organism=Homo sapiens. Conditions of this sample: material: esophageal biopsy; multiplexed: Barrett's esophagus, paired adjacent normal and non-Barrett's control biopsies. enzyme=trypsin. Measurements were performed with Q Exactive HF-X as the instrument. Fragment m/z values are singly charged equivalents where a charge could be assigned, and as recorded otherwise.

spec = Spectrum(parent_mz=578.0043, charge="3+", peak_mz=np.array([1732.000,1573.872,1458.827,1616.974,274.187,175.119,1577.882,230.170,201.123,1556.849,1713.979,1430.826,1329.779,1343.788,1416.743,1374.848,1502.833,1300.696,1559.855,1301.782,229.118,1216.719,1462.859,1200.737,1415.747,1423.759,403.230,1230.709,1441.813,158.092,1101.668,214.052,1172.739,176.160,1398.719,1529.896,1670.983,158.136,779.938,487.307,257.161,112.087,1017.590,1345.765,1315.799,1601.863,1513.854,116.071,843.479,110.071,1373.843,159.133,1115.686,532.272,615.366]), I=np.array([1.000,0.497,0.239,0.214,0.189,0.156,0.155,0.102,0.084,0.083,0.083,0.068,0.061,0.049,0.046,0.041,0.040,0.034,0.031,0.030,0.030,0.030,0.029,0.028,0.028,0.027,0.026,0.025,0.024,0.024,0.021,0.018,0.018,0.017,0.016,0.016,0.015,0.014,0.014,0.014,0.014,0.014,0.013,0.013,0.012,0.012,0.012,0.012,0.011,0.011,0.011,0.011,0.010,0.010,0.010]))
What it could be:
1. DLEK[TMT6plex]QK[TMT6plex]EEVR (confidence 0.99)
Mods: a TMT 6/10/11-plex tag on K4 and a TMT 6/10/11-plex tag on K6
Formula: C69[13C]8H132N18[15N]2O24
Bonds covered: 9 of 9
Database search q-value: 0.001
Protein match: Tripartite motif-containing protein 29 (TRIM29, Q14134)
Residues: 320-329
Organism: Homo sapiens
Order not fixed by the main ion series: none
Interpreted peaks:
ion	m/z
y1	175.12
y2	274.19
y3	403.23
y4	532.27
y6	1017.59
y7	1374.85
y9	1616.97
b2	229.12
b5	843.48
b6	1200.74
b7	1329.78
b8	1458.83
y1-NH3	158.09
y2-NH3	257.16
a2	201.12
a6	1172.74
a7	1301.78
a8	1430.83
parent	1732.00
int(EK[TMT6plex]Q)	615.37
imm. R-NH3	112.09
intact tag	230.17